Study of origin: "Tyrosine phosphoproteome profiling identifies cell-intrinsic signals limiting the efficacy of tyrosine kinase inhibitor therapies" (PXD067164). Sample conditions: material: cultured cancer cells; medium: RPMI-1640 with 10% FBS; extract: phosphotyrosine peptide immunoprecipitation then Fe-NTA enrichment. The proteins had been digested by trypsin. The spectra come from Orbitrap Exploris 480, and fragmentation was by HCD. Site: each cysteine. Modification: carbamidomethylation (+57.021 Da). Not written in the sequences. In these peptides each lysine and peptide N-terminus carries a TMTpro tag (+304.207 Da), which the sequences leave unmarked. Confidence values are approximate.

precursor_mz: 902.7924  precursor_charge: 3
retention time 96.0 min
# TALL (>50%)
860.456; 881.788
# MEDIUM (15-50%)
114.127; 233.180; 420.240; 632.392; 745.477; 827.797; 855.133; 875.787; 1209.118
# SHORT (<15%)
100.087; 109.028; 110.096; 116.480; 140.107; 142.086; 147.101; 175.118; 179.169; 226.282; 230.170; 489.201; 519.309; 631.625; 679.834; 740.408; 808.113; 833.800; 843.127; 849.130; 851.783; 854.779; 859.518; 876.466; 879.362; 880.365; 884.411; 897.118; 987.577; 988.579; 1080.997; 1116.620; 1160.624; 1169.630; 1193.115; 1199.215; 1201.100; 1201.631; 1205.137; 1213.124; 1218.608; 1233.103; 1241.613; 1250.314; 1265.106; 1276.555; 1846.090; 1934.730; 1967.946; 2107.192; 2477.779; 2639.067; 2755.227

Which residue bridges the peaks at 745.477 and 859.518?
The distance between the peaks is 114.041, which fits the residue mass of asparagine (N), 114.043.

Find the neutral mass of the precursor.
2705.355 Da. Working: subtract the proton mass 1.00728 from the m/z, then multiply by 3.

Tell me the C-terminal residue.
Arginine [R].

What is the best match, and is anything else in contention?
DVIINQEGEY[Phospho]IKM[Oxidation]FM[Oxidation]R
Estimated confidence: firm

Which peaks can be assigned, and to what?
175.118: y(1)
420.240: b(1)
519.309: b(2)
632.392: b(3)
745.477: b(4)
859.518: b(5)
897.118: p-NH3+++
987.577: b(6)
988.579: b(6) M+1
1116.620: b(7)

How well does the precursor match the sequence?
m/z calculated: 902.7891. Resulting error: +3.6 ppm.

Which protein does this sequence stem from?
Echinoderm microtubule-associated protein-like 4 (EML4, Q9HC35), residues 217 to 232.

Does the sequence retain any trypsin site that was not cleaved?
1 found, after K12.

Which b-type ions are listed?
b1, b2, b3, b4, b5, b6 and b7.